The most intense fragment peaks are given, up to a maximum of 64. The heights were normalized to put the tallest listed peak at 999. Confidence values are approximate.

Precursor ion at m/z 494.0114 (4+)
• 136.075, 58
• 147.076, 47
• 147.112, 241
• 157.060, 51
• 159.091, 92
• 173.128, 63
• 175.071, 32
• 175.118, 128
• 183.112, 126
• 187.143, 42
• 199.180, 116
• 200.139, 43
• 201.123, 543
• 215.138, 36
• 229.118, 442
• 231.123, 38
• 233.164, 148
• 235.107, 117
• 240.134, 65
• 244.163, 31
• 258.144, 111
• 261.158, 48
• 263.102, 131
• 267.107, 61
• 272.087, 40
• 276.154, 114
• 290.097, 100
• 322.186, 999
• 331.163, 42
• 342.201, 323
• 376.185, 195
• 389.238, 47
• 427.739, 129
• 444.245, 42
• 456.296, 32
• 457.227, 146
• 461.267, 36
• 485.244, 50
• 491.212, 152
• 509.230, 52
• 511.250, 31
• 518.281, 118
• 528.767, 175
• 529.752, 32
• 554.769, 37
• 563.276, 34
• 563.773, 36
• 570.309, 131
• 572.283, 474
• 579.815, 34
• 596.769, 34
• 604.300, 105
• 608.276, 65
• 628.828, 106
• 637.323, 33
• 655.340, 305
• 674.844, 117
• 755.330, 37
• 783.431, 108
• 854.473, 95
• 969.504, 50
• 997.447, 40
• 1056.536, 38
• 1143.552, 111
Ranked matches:
1. IDLLDFISSDAKHELEK | 99%
Bonds covered: 14 of 16; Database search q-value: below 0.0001; Organism: Phaeodactylum tricornutum; Precursor neutral mass: 1972.016 Da; Order taken from the database: I1-D2, L4-D5
Peak annotations:
• 136.075, 58 <unknown>
• 147.076, 47 <int. SS-CO>
• 147.112, 241 <y1>
• 157.060, 51 <int. SS-H2O>
• 159.091, 92 <unknown>
• 173.128, 63 <unknown>
• 175.071, 32 <int. SS>
• 175.118, 128 <unknown>
• 183.112, 126 <unknown>
• 187.143, 42 <unknown>
• 199.180, 116 <unknown>
• 200.139, 43 <int. AK>
• 201.123, 543 <a2>
• 215.138, 36 <unknown>
• 229.118, 442 <b2>
• 231.123, 38 <unknown>
• 233.164, 148 <int. FI-CO>
• 235.107, 117 <int. DF-CO>
• 240.134, 65 <unknown>
• 244.163, 31 <unknown>
• 258.144, 111 <y2-H2O>
• 261.158, 48 <int. FI>
• 263.102, 131 <int. DF>
• 267.107, 61 <int. HE>
• 272.087, 40 <int. SSD-H2O>
• 276.154, 114 <y2>
• 290.097, 100 <int. SSD>
• 322.186, 999 <unknown>
• 331.163, 42 <unknown>
• 342.201, 323 <b3>
• 376.185, 195 <int. LDF>
• 389.238, 47 <y3>
• 427.739, 129 <y7^2>
• 444.245, 42 <unknown>
• 456.296, 32 <unknown>
• 457.227, 146 <int. DLLD>
• 461.267, 36 <unknown>
• 485.244, 50 <unknown>
• 491.212, 152 <unknown>
• 509.230, 52 <unknown>
• 511.250, 31 <unknown>
• 518.281, 118 <y4>
• 528.767, 175 <y9^2>
• 529.752, 32 <unknown>
• 554.769, 37 <unknown>
• 563.276, 34 <y10-H2O^2>
• 563.773, 36 <y10-NH3^2>
• 570.309, 131 <b5>
• 572.283, 474 <y10^2>
• 579.815, 34 <unknown>
• 596.769, 34 <unknown>
• 604.300, 105 <unknown>
• 608.276, 65 <unknown>
• 628.828, 106 <y11^2>
• 637.323, 33 <y5-H2O>
• 655.340, 305 <y5>
• 674.844, 117 <unknown>
• 755.330, 37 <unknown>
• 783.431, 108 <y6>
• 854.473, 95 <y7>
• 969.504, 50 <y8>
• 997.447, 40 <unknown>
• 1056.536, 38 <y9>
• 1143.552, 111 <y10>

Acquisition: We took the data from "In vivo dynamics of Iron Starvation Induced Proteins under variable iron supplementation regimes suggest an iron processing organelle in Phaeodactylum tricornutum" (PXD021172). Source organism: Phaeodactylum tricornutum. Recorded for this sample: material: cells. Enzyme used for proteolysis: trypsin. The measurements were made on Q Exactive Plus.